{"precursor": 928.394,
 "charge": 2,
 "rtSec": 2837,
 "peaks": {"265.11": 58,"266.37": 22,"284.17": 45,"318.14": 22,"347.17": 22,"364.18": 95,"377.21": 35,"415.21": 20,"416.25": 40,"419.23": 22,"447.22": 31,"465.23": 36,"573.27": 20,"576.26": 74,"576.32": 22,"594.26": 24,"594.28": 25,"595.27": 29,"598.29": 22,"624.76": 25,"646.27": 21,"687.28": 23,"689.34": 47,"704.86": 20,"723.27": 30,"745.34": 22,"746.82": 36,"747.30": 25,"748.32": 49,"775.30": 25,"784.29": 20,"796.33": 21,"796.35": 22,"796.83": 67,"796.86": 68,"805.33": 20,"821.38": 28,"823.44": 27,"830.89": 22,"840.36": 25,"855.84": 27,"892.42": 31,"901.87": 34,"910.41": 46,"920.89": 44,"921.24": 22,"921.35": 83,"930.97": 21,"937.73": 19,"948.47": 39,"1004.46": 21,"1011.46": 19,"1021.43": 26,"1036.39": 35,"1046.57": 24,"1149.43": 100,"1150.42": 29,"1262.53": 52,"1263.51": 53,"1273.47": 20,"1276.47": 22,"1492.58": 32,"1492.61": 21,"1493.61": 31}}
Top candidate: TYVTELNNDMEMMHK (confidence 99%)
Modified residues: none; Calculated mass: 1854.7950 Da; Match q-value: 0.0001; Measured neutral mass: 1854.773 Da; Cleavage: one end was not made by the enzyme; Order not shown by the fragments: T1-Y2, D9-M12, H14-K15
Peak assignments:
| m/z | ion |
|---|---|
| 284.17 | y2 +HK |
| 415.21 | y3 +M |
| 921.35 | y7 |
| 1149.43 | y9 +NN |
| 1262.53 | y10 +L |
| 1492.61 | y12 +TE |
| 746.82 | y12^2 |
| 796.35 | y13^2 +V |
| 265.11 | b2 +TY |
| 364.18 | b3 +V |
| 465.23 | b4 +T |
| 594.28 | b5 +E |
| 687.28 | y11-H2O^2 |
| 447.22 | b4-H2O |
| 576.26 | b5-H2O |
| 689.34 | b6-H2O |
| 1493.61 | y12+i |

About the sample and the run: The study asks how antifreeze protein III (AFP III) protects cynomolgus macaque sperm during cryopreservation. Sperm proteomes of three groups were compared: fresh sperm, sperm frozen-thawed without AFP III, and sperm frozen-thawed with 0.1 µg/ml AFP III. Digestion enzyme: trypsin. Acquired on timsTOF Pro.